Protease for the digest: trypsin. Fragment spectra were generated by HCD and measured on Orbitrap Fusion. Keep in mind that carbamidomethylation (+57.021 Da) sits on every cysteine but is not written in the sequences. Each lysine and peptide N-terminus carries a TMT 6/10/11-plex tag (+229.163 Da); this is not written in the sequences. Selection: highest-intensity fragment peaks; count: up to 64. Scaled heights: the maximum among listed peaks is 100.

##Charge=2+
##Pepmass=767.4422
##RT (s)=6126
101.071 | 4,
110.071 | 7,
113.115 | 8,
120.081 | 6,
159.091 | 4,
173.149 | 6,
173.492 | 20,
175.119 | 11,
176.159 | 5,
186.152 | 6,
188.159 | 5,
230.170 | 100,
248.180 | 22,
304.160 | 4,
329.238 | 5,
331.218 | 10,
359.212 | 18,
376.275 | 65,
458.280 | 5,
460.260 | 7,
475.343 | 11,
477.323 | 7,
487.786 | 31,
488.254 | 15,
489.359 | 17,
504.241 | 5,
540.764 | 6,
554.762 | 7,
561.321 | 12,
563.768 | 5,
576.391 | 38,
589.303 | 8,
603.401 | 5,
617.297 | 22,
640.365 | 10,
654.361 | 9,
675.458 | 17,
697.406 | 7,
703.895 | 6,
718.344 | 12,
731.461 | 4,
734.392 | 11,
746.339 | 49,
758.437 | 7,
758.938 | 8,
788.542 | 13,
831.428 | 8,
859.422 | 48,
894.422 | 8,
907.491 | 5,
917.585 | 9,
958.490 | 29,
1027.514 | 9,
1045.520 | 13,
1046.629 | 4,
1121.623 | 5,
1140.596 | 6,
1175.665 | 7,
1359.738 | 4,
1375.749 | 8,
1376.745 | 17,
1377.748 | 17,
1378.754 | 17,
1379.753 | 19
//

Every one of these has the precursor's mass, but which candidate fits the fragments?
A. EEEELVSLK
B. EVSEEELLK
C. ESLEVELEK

Candidate A, EEEELVSLK. Matches (b and y ions) = 15 for A, 6 for B and 3 for C.

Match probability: 0.99
Annotated peaks: 230.170 [cleaved tag], 331.218 [a1], 359.212 [b1], 376.275 [y1], 460.260 [a2], 488.254 [b2], 489.359 [y2], 576.391 [y3], 589.303 [a3], 617.297 [b3], 675.458 [y4], 718.344 [a4], 746.339 [b4], 758.437 [precursor-H2O++], 758.938 [precursor-H2O++ isotope], 788.542 [y5], 831.428 [a5], 859.422 [b5], 917.585 [y6], 958.490 [b6], 1027.514 [b7-H2O], 1045.520 [b7], 1046.629 [y7], 1140.596 [b8-H2O], 1175.665 [y8]